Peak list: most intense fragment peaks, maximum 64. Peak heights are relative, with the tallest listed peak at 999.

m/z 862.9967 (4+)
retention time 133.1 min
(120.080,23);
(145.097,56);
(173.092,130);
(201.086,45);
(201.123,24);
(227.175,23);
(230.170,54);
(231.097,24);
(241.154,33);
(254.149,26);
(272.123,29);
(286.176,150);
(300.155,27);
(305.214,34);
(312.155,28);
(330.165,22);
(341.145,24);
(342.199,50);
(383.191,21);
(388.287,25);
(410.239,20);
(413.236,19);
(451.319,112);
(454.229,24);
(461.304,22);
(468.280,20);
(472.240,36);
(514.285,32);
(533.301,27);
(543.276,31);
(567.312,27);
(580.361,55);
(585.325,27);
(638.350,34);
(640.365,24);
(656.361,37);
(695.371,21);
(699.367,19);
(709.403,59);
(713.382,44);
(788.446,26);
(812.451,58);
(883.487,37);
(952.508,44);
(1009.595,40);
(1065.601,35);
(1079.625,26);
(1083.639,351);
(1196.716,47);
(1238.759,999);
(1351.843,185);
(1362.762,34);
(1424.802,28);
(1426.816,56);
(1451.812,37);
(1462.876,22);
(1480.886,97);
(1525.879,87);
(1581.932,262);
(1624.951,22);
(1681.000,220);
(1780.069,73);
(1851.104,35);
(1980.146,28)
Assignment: TALLDAAGVASLLTTAEAVVTEIPK(+304.21)EEK(+304.21), probability 99%
Theoretical neutral mass: 3447.9573 Da
Error: +0.1 ppm
Share of listed intensity explained: 74%
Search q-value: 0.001
From protein: 60 kDa heat shock protein, mitochondrial (Hspd1, P63038)
Position in protein: 527-554
Neutral mass: 3447.958 Da
Identified fragments: [(451.319, "y1"), (580.361, "y2"), (709.403, "y3"), (1238.759, "y5"), (1351.843, "y6"), (1480.886, "y7"), (1581.932, "y8"), (1681.000, "y9"), (1780.069, "y10"), (1851.104, "y11"), (1980.146, "y12"), (173.092, "b2"), (286.176, "b3"), (514.285, "b5"), (585.325, "b6"), (656.361, "b7"), (713.382, "b8"), (812.451, "b9"), (883.487, "b10"), (1462.876, "y7-H2O"), (567.312, "b6-H2O"), (638.350, "b7-H2O"), (695.371, "b8-H2O"), (952.508, "b11-H2O"), (1065.601, "b12-H2O"), (1451.812, "b16-H2O"), (145.097, "a2"), (201.086, "internal-AE"), (201.123, "internal-SL"), (227.175, "internal-LL"), (231.097, "internal-TE"), (272.123, "internal-AEA"), (300.155, "internal-LDA"), (312.155, "internal-VTE-H2O"), (330.165, "internal-VTE"), (342.199, "internal-LLD"), (413.236, "internal-ALLD"), (788.446, "internal-PK(+304.21)EE"), (305.214, "whole tag")]

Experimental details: Sample: Mus musculus. Sample conditions: material: chondrocytes; extract: total protein (unenriched); fraction: 07. The proteins underwent trypsin digestion. Run on Orbitrap Fusion Lumos.